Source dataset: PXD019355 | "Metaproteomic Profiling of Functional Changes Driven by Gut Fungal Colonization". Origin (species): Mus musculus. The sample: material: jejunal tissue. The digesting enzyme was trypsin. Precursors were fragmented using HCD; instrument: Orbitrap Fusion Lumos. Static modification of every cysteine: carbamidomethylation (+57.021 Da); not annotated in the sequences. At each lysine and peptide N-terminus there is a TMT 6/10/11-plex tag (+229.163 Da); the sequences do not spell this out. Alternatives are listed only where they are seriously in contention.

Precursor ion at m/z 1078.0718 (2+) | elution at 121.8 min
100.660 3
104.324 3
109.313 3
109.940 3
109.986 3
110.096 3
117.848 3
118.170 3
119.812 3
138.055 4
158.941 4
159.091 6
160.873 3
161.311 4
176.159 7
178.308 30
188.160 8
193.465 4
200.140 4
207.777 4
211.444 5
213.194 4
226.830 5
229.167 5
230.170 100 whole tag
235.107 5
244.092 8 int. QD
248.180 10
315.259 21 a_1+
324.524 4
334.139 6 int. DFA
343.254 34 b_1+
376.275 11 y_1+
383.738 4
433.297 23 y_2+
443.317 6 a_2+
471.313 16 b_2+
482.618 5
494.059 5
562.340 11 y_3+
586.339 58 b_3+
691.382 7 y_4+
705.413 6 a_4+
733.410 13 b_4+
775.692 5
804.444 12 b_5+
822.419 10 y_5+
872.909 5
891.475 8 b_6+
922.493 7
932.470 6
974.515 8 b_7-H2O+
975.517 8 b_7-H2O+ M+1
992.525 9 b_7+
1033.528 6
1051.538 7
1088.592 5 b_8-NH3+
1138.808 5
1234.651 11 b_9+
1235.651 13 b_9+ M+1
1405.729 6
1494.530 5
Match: LQDFASTIEVMEEGK
Chance of being right: 0.99
Modified residues: only the fixed ones
Chemical formula: C89[13C]8H157N19[15N]2O31S
Bond coverage: 13 of 14
Source protein: Myosin-11 (Myh11, O08638)
Location: 1380-1394
Measured neutral mass: 2154.129 Da